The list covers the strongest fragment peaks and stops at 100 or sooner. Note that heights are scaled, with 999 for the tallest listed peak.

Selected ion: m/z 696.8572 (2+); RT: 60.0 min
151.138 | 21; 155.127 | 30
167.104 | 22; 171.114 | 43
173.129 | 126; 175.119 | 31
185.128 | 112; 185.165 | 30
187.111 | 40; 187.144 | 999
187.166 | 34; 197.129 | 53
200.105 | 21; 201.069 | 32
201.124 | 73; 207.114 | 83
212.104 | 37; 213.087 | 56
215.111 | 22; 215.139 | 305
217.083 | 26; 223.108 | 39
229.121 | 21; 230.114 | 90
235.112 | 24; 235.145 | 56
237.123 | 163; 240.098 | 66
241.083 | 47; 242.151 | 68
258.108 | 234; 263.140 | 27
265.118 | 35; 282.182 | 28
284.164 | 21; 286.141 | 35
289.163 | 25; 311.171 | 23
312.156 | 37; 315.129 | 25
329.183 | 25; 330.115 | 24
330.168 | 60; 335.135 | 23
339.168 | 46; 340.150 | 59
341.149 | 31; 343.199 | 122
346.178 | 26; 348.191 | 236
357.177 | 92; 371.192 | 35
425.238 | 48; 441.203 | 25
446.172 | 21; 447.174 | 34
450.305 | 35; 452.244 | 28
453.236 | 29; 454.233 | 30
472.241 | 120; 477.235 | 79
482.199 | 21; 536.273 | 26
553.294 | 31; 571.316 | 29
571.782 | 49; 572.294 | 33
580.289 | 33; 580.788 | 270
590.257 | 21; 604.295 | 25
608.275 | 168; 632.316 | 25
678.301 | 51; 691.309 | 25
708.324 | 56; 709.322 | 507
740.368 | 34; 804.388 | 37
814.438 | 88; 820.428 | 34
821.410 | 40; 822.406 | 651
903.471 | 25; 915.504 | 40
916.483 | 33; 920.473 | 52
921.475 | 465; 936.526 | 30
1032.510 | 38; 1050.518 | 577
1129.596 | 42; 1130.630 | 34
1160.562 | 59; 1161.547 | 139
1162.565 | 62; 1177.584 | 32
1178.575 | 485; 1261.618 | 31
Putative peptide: TLQEVLTMEYR[Label:13C(6)15N(4)] - 99%
Modifications: a heavy SILAC label on R11 | Formula: C54[13C]6H99N11[15N]4O20S | Precursor mass error: +0.3 ppm | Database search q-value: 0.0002 | Taxon: Homo sapiens
Peak labels:
m/z 185.128: y1+
m/z 348.191: y2+
m/z 477.235: y3+
m/z 608.275: y4+
m/z 709.322: y5+
m/z 822.406: y6+
m/z 921.475: y7+
m/z 1050.518: y8+
m/z 1178.575: y9+
m/z 215.139: b2+
m/z 343.199: b3+
m/z 472.241: b4+
m/z 916.483: b8+
m/z 691.309: y5-H2O+
m/z 903.471: y7-H2O+
m/z 1032.510: y8-H2O+
m/z 1160.562: y9-H2O+
m/z 1161.547: y9-NH3+
m/z 580.788: y9-H2O++
m/z 197.129: b2-H2O+
m/z 454.233: b4-H2O+
m/z 553.294: b5-H2O+
m/z 187.144: a2+
m/z 201.124: internal EV-CO
m/z 229.121: internal EV
m/z 230.114: internal QE-CO
m/z 240.098: internal QE-H2O
m/z 242.151: internal LQ
m/z 258.108: internal QE
m/z 339.168: internal QEV-H2O
m/z 346.178: internal LTM
m/z 357.177: internal QEV
m/z 371.192: internal LQE

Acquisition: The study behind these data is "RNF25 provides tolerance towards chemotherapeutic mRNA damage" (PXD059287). Source organism: Homo sapiens. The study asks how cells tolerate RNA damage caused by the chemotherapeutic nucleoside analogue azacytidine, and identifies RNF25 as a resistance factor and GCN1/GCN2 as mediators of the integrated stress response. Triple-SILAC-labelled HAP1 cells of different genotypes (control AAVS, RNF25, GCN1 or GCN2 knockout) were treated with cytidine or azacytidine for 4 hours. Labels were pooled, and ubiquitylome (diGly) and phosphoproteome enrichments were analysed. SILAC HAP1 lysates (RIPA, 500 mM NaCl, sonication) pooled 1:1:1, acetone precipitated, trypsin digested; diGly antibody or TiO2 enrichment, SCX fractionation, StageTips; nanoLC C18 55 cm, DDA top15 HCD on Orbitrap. Conditions of this sample: strain: HAP1; material: cells; dose: 5 µM; time: 4 hours; extract: diGly (ubiquitin remnant) peptide enrichment. Peptides were generated by digestion with trypsin. Spectra were recorded on Q Exactive Plus using HCD fragmentation.